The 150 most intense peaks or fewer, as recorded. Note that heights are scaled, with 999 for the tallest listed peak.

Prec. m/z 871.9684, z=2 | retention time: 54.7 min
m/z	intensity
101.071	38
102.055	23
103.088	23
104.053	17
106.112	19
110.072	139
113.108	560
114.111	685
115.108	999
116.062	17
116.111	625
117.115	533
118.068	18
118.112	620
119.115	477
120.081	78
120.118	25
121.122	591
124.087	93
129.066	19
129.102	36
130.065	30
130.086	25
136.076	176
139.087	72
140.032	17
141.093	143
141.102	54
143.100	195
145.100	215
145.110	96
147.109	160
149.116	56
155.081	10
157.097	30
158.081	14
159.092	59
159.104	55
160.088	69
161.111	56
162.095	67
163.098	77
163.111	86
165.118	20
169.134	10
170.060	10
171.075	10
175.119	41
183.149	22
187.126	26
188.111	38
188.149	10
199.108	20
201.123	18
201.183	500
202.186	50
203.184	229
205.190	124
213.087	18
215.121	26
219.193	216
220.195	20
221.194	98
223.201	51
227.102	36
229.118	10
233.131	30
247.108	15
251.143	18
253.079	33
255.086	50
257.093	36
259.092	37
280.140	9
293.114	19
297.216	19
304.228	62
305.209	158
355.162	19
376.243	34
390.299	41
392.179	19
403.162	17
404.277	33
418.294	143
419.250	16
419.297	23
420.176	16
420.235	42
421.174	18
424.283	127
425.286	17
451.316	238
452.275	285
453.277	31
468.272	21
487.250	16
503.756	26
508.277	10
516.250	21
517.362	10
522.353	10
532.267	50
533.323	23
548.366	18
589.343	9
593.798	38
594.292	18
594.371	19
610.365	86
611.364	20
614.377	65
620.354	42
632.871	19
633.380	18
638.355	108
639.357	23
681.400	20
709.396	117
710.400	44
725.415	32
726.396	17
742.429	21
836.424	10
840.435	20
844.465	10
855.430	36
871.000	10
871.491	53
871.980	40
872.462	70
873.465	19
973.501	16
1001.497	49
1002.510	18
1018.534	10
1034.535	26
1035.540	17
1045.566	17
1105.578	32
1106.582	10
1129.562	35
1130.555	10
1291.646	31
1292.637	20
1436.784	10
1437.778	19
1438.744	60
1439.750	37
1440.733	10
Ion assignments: y1 +K[iTRAQ8plex] at 451.316 | y2 +Y at 614.377 | y3 +Q at 742.429 | y5 +YE at 1034.535 | y6 +A at 1105.578 | y7 +W at 1291.646 | b1 +[iTRAQ8plex]-F at 452.275 | b2 +W at 638.355 | b3 +A at 709.396 | b5 +YE at 1001.497 | b6 +Q at 1129.562 | y3-NH3 at 725.415 | b2-H2O at 620.354 | a1 at 424.283 | a2 at 610.365 | a3 at 681.400 | a5 at 973.501 | Q immonium at 101.071 | E immonium at 102.055 | Y immonium at 136.076 | W immonium at 159.092 | whole tag at 305.209 | reporter ion at 113.108 | reporter ion at 114.111 | reporter ion at 115.108 | reporter ion at 116.111 | reporter ion at 117.115 | reporter ion at 118.112 | reporter ion at 119.115 | reporter ion at 120.118 | reporter ion at 121.122 | a1 isotope at 425.286 | b1 isotope at 453.277 | a2 isotope at 611.364 | b2 isotope at 639.357 | b3 isotope at 710.400 | y5 isotope at 1035.540 | y6 isotope at 1106.582
Best candidate: [iTRAQ8plex]-FWAYEQYK[iTRAQ8plex]
Certainty: 98%
Runners-up: none close
PTMs: an iTRAQ 8-plex tag on the N-terminus and an iTRAQ 8-plex tag on K8; Molecular formula: C71[13C]14H119N17[15N]2O20; Theoretical neutral mass: 1741.9289 Da; Organism: Homo sapiens; Residues the ladder does not order: Y4-E5

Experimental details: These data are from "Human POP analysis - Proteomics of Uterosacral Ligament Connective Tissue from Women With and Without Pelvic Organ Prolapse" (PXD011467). Species of origin: Homo sapiens. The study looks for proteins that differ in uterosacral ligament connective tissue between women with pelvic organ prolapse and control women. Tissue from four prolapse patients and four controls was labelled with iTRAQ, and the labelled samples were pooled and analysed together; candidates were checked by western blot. Recorded for this sample: material: uterosacral ligament connective tissue. Digested with trypsin. Analysis was carried out on Q Exactive.